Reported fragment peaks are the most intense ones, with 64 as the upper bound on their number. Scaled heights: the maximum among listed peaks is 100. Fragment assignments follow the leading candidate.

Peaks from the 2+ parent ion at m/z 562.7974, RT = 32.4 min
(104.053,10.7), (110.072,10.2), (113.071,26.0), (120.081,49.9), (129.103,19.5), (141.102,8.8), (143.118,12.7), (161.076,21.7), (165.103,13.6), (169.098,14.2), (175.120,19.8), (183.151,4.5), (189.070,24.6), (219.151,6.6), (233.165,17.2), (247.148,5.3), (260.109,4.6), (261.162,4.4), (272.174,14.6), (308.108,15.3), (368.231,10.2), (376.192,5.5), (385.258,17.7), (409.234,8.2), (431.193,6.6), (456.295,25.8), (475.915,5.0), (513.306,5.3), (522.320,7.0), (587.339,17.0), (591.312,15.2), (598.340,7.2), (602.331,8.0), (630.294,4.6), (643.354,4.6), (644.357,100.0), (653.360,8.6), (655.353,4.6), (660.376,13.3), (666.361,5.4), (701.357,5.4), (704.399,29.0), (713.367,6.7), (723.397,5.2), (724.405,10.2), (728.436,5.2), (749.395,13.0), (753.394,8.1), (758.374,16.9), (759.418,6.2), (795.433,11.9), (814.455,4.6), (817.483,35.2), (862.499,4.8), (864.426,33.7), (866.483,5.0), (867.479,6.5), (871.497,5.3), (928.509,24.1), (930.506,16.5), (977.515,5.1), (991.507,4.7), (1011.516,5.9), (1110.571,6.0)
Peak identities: Imm-F = 120.08, y1 = 175.12, a2 = 233.17, b2 = 261.16, b3 = 376.19, y5 = 602.33, y6 = 749.40, y7 = 864.43
Proposed sequence: LFDFAQVER (prob. 95%)
Elemental formula: C52H77N13O15; Calculated monoisotopic mass: 1123.5662 Da; Precursor error: +12.5 ppm; Matched intensity: 18%; Bond coverage: 4 of 8; From protein: N-acetyltransferase domain-containing protein (C3Y92_15895, A0A4V0YR56); Position in protein: 317-325
Looks chimeric with: GKDIVFVGGGIGMAPLR, charge 3, m/z 562.99; its peaks: y3 = 385.26, y4 = 456.30, b5 = 513.31, y5 = 587.34, y6 = 644.36, b6 = 660.38, y10 = 928.51, b10 = 930.51

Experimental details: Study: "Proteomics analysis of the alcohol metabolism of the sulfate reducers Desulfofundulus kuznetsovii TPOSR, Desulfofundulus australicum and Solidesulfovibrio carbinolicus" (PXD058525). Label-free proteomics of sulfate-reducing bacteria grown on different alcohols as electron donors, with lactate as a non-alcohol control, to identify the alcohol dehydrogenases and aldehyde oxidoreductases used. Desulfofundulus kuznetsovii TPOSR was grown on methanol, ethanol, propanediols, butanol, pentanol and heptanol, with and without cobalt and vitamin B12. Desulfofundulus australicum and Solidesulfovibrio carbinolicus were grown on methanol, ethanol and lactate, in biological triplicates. Sample details: material: cells; genotype: wild type; treatment: electron donor: methanol; dose: 20 mM; medium: sulfate basal medium with cobalt and vitamin B12; time: mid-exponential phase. Proteins were subjected to digestion with trypsin. Instrument: Orbitrap Exploris 480, HCD.